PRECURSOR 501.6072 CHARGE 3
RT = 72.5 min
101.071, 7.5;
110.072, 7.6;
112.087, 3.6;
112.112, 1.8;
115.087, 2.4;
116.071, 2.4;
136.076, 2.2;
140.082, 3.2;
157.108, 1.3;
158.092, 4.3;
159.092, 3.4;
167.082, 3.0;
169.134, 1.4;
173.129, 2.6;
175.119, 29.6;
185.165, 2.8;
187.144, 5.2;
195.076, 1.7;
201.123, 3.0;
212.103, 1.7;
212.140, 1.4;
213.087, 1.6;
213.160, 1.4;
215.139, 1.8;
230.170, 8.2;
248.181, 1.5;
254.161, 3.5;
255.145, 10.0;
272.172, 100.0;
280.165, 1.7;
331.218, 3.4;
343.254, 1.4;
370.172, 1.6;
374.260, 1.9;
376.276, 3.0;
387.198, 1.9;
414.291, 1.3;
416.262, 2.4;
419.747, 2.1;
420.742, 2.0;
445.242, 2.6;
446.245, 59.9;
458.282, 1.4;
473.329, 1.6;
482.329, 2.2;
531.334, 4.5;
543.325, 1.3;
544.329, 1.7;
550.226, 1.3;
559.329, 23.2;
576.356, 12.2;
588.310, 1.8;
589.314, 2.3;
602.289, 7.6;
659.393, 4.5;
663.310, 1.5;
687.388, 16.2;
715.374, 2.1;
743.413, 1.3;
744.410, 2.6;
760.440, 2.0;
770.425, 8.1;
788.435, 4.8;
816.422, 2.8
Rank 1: [TMT6plex]-TDLQTITNDPR
Reliability: very high
PTMs: a TMT 6/10/11-plex tag on the N-terminus
Matched intensity: 77%
From protein: Collagen alpha-3(VI) chain (Col6a3, E9PWQ3)
Location: 1578-1588
Organism: Mus musculus
Residues the ladder does not order: T7-N8
Peak annotations: y1+ 175.12 | y2+ 272.17 | y3+ 387.20 | y5+ 602.29 | y6+ 715.37 | y7+ 816.42 | b1+ 331.22 | b2+ 446.25 | b3+ 559.33 | b4+ 687.39 | b5+ 788.44 | y1-H2O+ 157.11 | y1-NH3+ 158.09 | y2-H2O+ 254.16 | y2-NH3+ 255.15 | y3-NH3+ 370.17 | b5-H2O+ 770.43 | a3+ 531.33 | a4+ 659.39 | a5+ 760.44 | internal TI-CO 187.14 | internal DP 213.09 | internal TI 215.14 | imm. Q 101.07 | imm. R-NH3 112.09 | whole tag 230.17

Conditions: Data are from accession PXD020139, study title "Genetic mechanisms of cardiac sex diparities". Species: Mus musculus. The study examines sex differences in mouse heart proteomes across the genetically diverse Collaborative Cross founder strains, in four core genotypes mice separating hormonal from chromosomal effects, and in embryonic day 9.5 hearts. Adult hearts were quantified with TMT 10-plex sets mixing sexes and strains or genotypes; embryonic hearts were analysed label-free. Conditions of this sample: material: heart; mixed conditions: sexes and strains or genotypes in one TMT set; fraction: 3. Protein digestion was performed with trypsin. Fragmentation: HCD; instrument: Q Exactive HF.